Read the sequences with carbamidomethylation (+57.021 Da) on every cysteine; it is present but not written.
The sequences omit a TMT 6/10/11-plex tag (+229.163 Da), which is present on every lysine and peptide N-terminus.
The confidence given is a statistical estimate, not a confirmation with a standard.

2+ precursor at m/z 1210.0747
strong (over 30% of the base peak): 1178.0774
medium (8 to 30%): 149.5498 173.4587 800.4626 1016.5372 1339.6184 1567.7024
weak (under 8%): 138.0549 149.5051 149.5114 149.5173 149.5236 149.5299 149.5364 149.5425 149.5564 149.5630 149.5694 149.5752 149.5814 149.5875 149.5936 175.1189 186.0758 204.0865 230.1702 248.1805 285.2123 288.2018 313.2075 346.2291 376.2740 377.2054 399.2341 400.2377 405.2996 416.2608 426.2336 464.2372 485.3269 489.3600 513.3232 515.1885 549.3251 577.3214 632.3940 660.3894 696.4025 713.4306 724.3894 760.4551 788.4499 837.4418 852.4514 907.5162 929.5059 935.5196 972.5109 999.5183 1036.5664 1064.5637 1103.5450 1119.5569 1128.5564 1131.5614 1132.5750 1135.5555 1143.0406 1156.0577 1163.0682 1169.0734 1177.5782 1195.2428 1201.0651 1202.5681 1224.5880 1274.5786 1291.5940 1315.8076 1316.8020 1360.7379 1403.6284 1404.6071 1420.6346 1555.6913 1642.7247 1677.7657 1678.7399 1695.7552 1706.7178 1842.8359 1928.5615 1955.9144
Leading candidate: M(+15.99)SLFQFECDSESPTVQLR - 0.99
Modifications: oxidation on M1 | Monoisotopic mass: 2418.1398 Da | Intensity explained: 69% | Source protein: Fascin-3 (FSCN3, Q9NQT6) | Position in protein: 294-311 | Species: Homo sapiens | Neutral mass: 2418.135 Da
Fragment matches:
y1 175.1189
cleaved tag 230.1702
y2 288.2018
b1 377.2054
y3-NH3 399.2341
b2-CH4SO 400.2377
y3 416.2608
internal-PTVQ 426.2336
b2 464.2372
b3-CH4SO 513.3232
a3 549.3251
b3 577.3214
b4-CH4SO 660.3894
y6-NH3 696.4025
y6 713.4306
b4 724.3894
b5-CH4SO 788.4499
y7 800.4626
b5 852.4514
y8 929.5059
b6-CH4SO 935.5196
b6 999.5183
y9 1016.5372
b7-CH4SO 1064.5637
b7 1128.5564
y10 1131.5614
p-CH4SO^2+ 1178.0774
p-H2O^2+ 1201.0651
b8-CH4SO 1224.5880
y11-NH3 1274.5786
y11 1291.5940
b9-CH4SO 1339.6184
b9 1403.6284
y12 1420.6346
b11-CH4SO 1555.6913
y13 1567.7024
b12-CH4SO 1642.7247
y14-H2O 1677.7657
y14-NH3 1678.7399
y14 1695.7552
b12 1706.7178
y15 1842.8359
y16 1955.9144

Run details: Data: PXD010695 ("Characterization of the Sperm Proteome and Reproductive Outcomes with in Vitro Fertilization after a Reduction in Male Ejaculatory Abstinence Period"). The sample was taken from Homo sapiens. Recorded for this sample: material: sperm from semen; clinical group: normal. Protein digestion was performed with trypsin. Note that the data were acquired on Orbitrap Fusion with HCD fragmentation.